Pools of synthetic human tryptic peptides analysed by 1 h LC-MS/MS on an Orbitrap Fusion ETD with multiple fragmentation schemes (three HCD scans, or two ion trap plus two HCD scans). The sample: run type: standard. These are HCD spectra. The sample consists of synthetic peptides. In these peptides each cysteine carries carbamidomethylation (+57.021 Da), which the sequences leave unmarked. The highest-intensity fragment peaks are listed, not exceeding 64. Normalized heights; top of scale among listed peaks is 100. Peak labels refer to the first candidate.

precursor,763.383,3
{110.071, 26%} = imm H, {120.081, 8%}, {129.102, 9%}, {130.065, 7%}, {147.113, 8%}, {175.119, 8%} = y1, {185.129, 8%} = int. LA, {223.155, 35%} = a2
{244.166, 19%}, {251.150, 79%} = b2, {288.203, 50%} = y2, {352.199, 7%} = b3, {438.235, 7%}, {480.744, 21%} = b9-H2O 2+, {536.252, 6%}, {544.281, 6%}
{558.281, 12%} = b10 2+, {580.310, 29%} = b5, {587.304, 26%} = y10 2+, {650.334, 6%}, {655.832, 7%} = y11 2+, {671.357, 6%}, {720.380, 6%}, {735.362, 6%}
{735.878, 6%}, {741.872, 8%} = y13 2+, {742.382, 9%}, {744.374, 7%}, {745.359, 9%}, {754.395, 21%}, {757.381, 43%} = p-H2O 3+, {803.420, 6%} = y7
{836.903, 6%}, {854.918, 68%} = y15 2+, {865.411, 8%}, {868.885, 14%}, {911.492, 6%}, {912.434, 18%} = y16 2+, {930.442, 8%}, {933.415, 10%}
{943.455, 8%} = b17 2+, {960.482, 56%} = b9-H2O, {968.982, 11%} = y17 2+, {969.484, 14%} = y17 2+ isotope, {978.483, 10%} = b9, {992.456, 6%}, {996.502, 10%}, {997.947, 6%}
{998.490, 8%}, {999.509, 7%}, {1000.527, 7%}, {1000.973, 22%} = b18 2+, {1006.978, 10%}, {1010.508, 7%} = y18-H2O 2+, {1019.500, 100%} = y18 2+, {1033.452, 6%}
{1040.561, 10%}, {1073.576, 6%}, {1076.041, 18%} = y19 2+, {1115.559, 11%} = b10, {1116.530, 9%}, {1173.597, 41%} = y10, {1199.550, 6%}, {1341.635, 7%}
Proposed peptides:
1. HLTLDPETAHPCLALSEDLR (0.99)
Calculated monoisotopic mass: 2287.1267 Da
Measured neutral mass: 2287.127 Da